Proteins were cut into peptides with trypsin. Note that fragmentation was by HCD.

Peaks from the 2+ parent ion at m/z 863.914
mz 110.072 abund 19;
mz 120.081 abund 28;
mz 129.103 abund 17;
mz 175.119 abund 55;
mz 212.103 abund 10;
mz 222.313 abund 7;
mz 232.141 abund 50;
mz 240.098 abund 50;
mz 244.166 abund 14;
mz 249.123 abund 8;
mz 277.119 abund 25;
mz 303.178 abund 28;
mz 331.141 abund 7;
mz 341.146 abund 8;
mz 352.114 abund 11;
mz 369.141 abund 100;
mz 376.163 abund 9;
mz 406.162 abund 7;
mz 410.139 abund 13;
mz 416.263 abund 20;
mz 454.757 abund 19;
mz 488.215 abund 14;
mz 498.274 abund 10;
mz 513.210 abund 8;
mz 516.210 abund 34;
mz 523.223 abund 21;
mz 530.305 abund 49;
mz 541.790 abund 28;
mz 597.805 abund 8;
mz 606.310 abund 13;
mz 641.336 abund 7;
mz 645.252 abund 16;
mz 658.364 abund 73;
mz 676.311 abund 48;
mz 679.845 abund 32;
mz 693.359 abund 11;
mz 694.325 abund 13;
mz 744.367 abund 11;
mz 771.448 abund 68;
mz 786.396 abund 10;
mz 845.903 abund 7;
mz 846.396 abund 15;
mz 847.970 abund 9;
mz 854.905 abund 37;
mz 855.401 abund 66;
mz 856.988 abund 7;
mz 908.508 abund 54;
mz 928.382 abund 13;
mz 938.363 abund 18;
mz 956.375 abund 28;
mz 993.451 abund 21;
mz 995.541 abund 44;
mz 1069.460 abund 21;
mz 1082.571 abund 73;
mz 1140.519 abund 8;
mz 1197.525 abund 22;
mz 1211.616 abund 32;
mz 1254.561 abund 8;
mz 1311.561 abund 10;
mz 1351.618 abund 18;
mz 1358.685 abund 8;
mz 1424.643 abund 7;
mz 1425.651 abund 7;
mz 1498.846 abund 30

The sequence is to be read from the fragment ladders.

Precursor at m/z 863.914 and 2+, hence neutral mass 1725.813 Da.

y series, read from the C-terminus, beginning at water plus a proton (19.018):
y1 175.119: +156.101 = R
y2 303.178: +128.059 = Q
y3 416.263: +113.085 = L/I
y4 530.305: +114.042 = N
y5 658.364: +128.059 = Q
y6 771.448: +113.084 = L/I
y7 908.508: +137.060 = H
y8 995.541: +87.033 = S
y9 1082.571: +87.030 = S
y10 1211.616: +129.045 = E
y11 1358.685: +147.069 = F
From the end of the y ladder to the whole peptide (MH+): 368.14 = unidentified residues

The b-ion series, read from the N-terminus, with a start of 1.007 (one proton):
b? 240.098: +239.091 = unidentified residues
b? 369.141: +129.043 = E
b? 516.210: +147.069 = F
b? 645.252: +129.042 = E
b? 956.375: +311.123 = unidentified residues
b? 1069.460: +113.085 = L/I
b? 1197.525: +128.065 = Q
b? 1311.561: +114.036 = N
b? 1424.643: +113.082 = L/I
Going from the last b ion to the whole peptide (MH+ minus water): 284.17 = maybe Q + R; order not shown

What the steps support is (239.091 Da)EFESSHLQNLQR; they leave the rest open. Any L could be I.

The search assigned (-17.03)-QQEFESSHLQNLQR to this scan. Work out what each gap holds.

239.091: (-17.03)-QQ, 239.091 by calculation
Its calculated mass is 1725.807 Da, and the precursor gives 1725.813.

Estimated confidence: 99%
Labelled peaks:
Imm-H	110.07
Imm-F	120.08
y1	175.12
a2	212.10
b2	240.10
internal EF-CO	249.12
internal EF	277.12
y2	303.18
a3	341.15
b3-NH3	352.11
b3	369.14
internal EFE	406.16
y3	416.26
y7²⁺	454.76
a4	488.22
y8²⁺	498.27
b4	516.21
y4	530.31
y9²⁺	541.79
y10²⁺	606.31
y5-NH3	641.34
b5	645.25
y5	658.36
y11²⁺	679.85
y12²⁺	744.37
y6	771.45
p-H2O²⁺	854.91
p-NH3²⁺	855.40
y7	908.51
a8	928.38
b8-H2O	938.36
b8	956.38
y8	995.54
b9	1069.46
y9	1082.57
b10	1197.53
y10	1211.62
b11	1311.56
y11	1358.69
b12	1424.64
b12 M+1	1425.65